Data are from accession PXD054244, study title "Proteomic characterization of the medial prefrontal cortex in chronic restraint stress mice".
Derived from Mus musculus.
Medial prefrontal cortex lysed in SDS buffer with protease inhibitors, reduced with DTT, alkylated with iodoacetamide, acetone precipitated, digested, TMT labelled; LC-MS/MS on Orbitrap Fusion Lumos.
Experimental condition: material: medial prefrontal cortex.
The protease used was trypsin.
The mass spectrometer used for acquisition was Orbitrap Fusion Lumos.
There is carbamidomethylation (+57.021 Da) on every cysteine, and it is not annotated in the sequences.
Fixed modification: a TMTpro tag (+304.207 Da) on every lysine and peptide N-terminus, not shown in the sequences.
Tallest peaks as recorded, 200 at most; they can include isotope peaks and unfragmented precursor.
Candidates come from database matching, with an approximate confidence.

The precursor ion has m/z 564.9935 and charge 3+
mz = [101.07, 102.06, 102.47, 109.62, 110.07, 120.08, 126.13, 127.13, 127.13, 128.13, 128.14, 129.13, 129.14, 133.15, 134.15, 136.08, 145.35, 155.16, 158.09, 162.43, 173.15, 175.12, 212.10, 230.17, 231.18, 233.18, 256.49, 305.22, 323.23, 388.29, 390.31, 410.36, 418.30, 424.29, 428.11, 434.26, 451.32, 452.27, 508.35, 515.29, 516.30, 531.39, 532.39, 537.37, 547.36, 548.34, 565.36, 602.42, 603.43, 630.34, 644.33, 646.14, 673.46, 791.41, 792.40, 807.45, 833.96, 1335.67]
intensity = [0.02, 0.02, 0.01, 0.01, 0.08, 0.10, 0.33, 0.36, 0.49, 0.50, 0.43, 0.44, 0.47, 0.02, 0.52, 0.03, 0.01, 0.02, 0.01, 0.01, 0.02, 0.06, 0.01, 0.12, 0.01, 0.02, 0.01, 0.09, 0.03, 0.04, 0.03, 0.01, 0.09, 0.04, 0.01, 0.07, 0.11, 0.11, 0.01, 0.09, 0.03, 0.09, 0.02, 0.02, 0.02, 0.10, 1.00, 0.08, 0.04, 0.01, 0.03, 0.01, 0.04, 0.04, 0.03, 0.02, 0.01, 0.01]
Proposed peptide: ILAATQFEPTAAR (confident)
Modified residues: only the fixed ones; Chemical formula: C70[13C]7H126N18[15N]2O22; Mass error: +3.3 ppm; Matched intensity: 69%; Backbone bonds with an ion: 8 of 12; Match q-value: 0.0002; Order not shown by the fragments: T5-Q6, P9-A12
Peak identities: 101.07 imm(Q), 102.06 imm(E), 120.08 imm(F), 126.13 reporter, 127.13 reporter, 127.13 reporter, 128.13 reporter, 128.14 reporter, 129.13 reporter, 129.14 reporter, 133.15 reporter, 134.15 reporter, 158.09 y1-17, 175.12 y1, 305.22 cleaved tag, 390.31 a1, 418.30 b1, 515.29 y5, 516.30 y5 isotope, 531.39 b2, 532.39 b2 isotope, 602.42 b3, 603.43 b3 isotope, 644.33 y6, 673.46 b4, 791.41 y7, 792.40 y7 isotope